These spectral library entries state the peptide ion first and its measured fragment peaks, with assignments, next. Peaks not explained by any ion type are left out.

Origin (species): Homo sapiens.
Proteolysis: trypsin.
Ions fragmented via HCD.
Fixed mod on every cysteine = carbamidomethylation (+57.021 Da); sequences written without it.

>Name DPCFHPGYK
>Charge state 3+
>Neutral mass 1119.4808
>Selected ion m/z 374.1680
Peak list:
110.071|324 imm H
120.081|222 imm F
129.102|659 y1-H2O
130.086|388 y1-NH3
133.043|83 imm C(cam)
136.076|248 imm Y
147.113|667 y1
155.081|224 PG internal
185.092|299 a2
195.077|121 b2-H2O
230.096|108 PC-CO internal
232.629|684 y4++
235.119|75 HP internal
257.140|122 FH-CO internal
258.091|177 PC internal
285.134|162 FH internal
301.158|202 y5++
310.176|256 y2
318.145|189 PGY internal
335.827|76 y8+++
367.197|496 y3
405.159|157 PCF internal
445.165|237 CFH internal
446.198|91 y7-NH3++
464.250|999 y4
Probability: 0.99

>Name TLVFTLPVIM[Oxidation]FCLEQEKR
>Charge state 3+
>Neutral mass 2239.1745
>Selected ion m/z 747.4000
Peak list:
101.071|128 imm Q
102.055|31 imm E
120.081|996 imm F
175.119|227 y1
185.165|36 LV-CO internal
187.144|999 a2
197.128|360 b2-H2O
213.160|31 LV internal
215.139|594 b2
219.149|124 VF-CO internal
221.128|62 FT-CO internal
231.114|107 FT-H2O internal
247.144|90 VF internal
249.122|58 FT internal
303.212|101 y2
310.211|107 LPV internal
314.207|78 b3
330.180|109 VFT-H2O internal
348.191|89 VFT internal
560.319|55 y4
653.333|80 y10-CH4SO++
685.335|67 y10++
689.354|86 y5
783.390|117 y12++
783.890|175 y12++ isotope
962.472|146 y7
1109.545|185 y8
1192.580|164 y9-CH4SO
1256.560|87 y9
1305.655|99 y10-CH4SO
1369.656|31 y10
1501.772|84 y12-CH4SO
Probability: 0.99

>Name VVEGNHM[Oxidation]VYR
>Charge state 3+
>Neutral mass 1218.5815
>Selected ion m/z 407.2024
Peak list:
110.072|114 imm H
136.076|21 imm Y
157.109|16 y1-H2O
158.092|19 y1-NH3
171.150|999 a2
175.119|186 y1
199.144|236 b2
201.124|114 VE-CO internal
229.118|93 VE internal
309.132|14 GNH internal
321.155|31 y2-NH3
329.177|172 y5-CH4SO++
338.183|181 y2
361.178|146 y5++
386.199|20 y6-CH4SO++
414.710|172 y7-CH4SO++
418.196|20 y6++
437.251|232 y3
438.194|30 y7-NH3++
446.708|196 y7++
479.230|347 y8-CH4SO++
502.225|522 y8-H2O++
511.232|336 y8++
520.290|375 y4-CH4SO
528.767|251 y9-CH4SO++
551.761|16 y9-H2O++
552.258|24 y9-NH3++
560.766|202 y9++
584.287|161 y4
657.349|96 y5-CH4SO
721.350|48 y5
892.407|67 y7
957.459|18 y8-CH4SO
Probability: 0.99